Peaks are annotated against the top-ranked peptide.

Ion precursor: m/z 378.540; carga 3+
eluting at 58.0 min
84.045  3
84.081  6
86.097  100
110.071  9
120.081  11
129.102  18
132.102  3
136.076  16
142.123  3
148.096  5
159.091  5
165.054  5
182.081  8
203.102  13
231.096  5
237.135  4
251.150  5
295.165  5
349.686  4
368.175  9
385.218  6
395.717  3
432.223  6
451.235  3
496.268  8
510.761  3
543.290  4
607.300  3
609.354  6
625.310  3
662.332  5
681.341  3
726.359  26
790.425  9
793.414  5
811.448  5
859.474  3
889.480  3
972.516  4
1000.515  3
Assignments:
182.081	y1 +Y
295.165	y2 +I
432.223	y3 +H
662.332	y5 +MV
790.425	y6 +K
395.717	y6^2
510.761	y8^2 +TE
451.235	y7-H2O^2
203.102	internal TE-CO
231.096	internal TE
237.135	internal VH
251.150	internal HI
368.175	internal MVH
496.268	internal KMVH
84.045	E-H2O immonium
84.081	K-NH3 immonium
86.097	L/I immonium
110.071	H immonium
136.076	Y immonium
ID: LTEKMVHIY
Match probability: 0.99
Modifications: none; Elemental formula: C52H84N12O14S; Monoisotopic mass: 1132.5951 Da; Intensity explained: 63%; Source protein: E3 ubiquitin-protein ligase RFWD3 (RFWD3, Q6PCD5); Protein positions: 763-771; Taxon: Homo sapiens

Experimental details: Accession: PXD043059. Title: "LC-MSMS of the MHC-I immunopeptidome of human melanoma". In terms of species, the sample is from Homo sapiens. Sample details: extract: MHC class I immunoprecipitated peptides. Undigested sample; no protease applied. Spectra were acquired on orbitrap.